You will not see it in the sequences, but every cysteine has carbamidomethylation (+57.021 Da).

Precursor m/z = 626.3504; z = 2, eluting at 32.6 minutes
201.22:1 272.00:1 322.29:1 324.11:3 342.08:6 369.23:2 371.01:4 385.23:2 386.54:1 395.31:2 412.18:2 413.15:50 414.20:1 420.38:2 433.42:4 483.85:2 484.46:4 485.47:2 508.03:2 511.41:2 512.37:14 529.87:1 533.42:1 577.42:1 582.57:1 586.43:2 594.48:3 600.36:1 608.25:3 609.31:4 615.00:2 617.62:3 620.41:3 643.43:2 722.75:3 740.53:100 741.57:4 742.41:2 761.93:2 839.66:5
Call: (-17.03)-QTEAVPPIASKK (confidence 90%)
Modified residues: cyclisation to pyroglutamate on the N-terminus; Chemical formula: C56H94N14O18; Calculated mass: 1250.6871 Da; Share of listed intensity explained: 81%; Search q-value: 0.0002; Stretches of unproven order: Q1-E3, P7-I8, A9-K12
Peak assignments:
y4 433.42
y6 643.43
y7 740.53
y7++ 371.01
y8 839.66
b3 342.08
b4 413.15
b5 512.37
b6 609.31
b3-H2O 324.11
a5 484.46
prec-H2O++ 617.62
b4 isotope 414.20
y7 isotope 741.57

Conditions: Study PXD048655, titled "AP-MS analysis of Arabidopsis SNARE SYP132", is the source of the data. The sample is from Arabidopsis thaliana. Peptides were produced with trypsin as the protease. Measured on LTQ Orbitrap Elite (CID). The fragment scans are low resolution (about ±0.5 m/z).